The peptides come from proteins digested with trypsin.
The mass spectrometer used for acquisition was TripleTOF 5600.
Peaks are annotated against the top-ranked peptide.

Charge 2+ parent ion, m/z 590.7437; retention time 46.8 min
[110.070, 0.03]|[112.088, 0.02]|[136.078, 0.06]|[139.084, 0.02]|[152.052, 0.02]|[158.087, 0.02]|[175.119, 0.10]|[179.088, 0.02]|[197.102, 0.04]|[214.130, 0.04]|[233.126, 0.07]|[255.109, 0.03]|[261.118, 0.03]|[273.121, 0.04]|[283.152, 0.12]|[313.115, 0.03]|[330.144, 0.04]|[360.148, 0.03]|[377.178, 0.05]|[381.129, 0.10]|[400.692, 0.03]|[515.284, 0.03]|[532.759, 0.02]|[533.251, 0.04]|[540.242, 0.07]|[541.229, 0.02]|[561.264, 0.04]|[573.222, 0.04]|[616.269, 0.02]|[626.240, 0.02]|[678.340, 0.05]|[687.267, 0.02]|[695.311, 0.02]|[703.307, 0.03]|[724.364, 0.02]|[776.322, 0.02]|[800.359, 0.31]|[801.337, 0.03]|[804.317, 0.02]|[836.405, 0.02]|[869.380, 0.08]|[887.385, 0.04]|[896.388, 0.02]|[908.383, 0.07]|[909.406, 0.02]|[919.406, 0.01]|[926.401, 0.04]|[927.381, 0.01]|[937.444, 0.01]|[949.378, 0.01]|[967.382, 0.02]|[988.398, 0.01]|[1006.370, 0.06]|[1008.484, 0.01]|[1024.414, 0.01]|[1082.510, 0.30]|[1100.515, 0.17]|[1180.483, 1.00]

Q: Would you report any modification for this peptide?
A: Affirmative: phosphorylation on S3.

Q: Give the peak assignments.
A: 175.119 = y1 +R; 377.178 = y3 +SD; 540.242 = y4 +Y; 703.307 = y5 +Y; 800.359 = y6 +P; 214.130 = b2 +GR; 381.129 = b3 +S[Phospho]; 804.317 = b6 +PYY; 1006.370 = b8 +SD; 273.121 = y2-NH3; 869.380 = y7-H3PO4; 197.102 = b2-NH3; 283.152 = b3-H3PO4; 1180.483 = p; 112.088 = imm(R-NH3); 136.078 = imm(Y)

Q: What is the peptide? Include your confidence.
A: GRS[Phospho]PYYSDR
Match confidence: 99%

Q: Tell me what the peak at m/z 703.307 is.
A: Peak m/z 703.307 -> y5: the last 5 residues (YYSDR), charge 1+.

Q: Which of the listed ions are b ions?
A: b2, b3, b6 and b8.

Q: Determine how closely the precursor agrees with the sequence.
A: Referenced to the computed m/z of 590.7428, the error is +1.6 ppm.